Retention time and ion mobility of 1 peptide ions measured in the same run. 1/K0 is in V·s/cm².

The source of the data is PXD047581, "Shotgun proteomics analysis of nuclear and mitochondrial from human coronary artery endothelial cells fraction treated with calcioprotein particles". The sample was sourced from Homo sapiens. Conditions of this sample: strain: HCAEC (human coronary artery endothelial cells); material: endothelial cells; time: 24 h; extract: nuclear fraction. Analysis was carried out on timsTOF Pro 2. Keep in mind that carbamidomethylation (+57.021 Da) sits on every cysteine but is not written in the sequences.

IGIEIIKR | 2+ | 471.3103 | 20.7 min | 0.819